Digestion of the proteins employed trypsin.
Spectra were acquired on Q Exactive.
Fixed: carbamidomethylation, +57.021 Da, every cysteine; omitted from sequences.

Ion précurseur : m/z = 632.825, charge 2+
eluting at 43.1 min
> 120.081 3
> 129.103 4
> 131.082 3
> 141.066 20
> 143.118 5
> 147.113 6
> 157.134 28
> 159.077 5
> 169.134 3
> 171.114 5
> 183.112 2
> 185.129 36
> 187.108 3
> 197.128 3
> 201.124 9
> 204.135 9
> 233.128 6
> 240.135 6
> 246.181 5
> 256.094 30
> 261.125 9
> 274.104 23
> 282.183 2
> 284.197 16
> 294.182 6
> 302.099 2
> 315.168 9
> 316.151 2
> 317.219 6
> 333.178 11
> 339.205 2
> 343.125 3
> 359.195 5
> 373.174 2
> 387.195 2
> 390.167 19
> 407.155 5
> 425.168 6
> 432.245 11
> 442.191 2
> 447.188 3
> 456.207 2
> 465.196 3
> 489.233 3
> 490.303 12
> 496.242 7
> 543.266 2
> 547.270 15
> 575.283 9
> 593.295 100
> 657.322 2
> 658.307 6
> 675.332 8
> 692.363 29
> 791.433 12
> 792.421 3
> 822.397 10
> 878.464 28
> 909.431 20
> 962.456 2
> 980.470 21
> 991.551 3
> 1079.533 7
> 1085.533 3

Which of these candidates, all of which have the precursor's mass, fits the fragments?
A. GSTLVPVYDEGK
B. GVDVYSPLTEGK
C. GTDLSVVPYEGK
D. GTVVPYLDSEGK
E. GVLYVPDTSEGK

Choice C, GTDLSVVPYEGK.

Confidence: almost certain, 99%
Annotated peaks: 593.295 is y_5 | 256.094 is b_3-H2O | 692.363 is y_6 | 878.464 is y_8 | 274.104 is b_3 | 141.066 is b_2-H2O | 390.167 is internal PYE | 791.433 is y_7 | 333.178 is y_3 | 204.135 is y_2 | 315.168 is y_3-H2O | 261.125 is internal PY | 201.124 is internal LS | 575.283 is y_5-H2O | 675.332 is y_6-NH3 | 496.242 is y_4 | 147.113 is y_1 | 233.128 is internal PY-CO | 159.077 is b_2 | 129.103 is y_1-H2O | 169.134 is internal VP-CO | 197.128 is internal VP | 131.082 is a_2 | 187.108 is y_2-NH3 | 991.551 is y_9 | 447.188 is internal PYEG | 489.233 is internal VPYE | 456.207 is b_5-H2O | 316.151 is y_3-NH3 | 183.112 is internal LS-H2O